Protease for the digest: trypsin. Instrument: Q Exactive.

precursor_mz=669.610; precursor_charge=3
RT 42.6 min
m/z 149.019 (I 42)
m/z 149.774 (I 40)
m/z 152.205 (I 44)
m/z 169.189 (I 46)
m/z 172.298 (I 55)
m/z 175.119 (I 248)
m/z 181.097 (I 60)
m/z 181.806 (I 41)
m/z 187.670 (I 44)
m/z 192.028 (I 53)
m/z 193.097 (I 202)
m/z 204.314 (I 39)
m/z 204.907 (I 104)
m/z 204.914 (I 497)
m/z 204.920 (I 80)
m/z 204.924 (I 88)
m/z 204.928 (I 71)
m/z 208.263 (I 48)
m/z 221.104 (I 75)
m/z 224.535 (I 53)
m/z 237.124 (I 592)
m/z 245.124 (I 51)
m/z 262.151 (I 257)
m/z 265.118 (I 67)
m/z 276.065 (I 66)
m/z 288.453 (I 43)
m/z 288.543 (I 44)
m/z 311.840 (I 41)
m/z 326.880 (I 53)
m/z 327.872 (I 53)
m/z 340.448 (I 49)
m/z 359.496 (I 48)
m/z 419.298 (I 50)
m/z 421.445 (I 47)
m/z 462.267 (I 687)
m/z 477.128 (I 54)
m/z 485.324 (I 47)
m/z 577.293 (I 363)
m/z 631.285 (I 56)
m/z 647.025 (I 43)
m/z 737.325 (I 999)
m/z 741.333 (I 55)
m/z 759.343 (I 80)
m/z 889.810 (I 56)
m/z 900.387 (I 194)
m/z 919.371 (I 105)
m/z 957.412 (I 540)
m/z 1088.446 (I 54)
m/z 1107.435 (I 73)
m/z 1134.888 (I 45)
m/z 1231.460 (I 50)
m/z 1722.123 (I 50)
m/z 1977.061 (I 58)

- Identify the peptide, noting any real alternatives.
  {"TYQHTQC[Carbamidomethyl]MGYC[Carbamidomethyl]DSISR": "firm, 99%"}

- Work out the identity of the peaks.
  737.325 is y6, 462.267 is y4, 237.124 is a2, 957.412 is y8, 577.293 is y5, 262.151 is y2, 175.119 is y1, 900.387 is y7, 919.371 is b7, 759.343 is b6, 1107.435 is b9, 265.118 is b2, 276.065 is int(C[Carbamidomethyl]D), 631.285 is b5, 741.333 is b6-18, 1088.446 is y9, 245.124 is y2-17, 1231.460 is y10-17

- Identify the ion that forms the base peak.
  The ion at m/z 737.325 is y6, corresponding to the last 6 residues (CDSISR), charge 1+.

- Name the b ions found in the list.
  b2, b5, b6, b7 and b9.

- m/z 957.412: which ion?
  The peak at m/z 957.412 belongs to y8, i.e. the last 8 residues (GYCDSISR), charge 1+.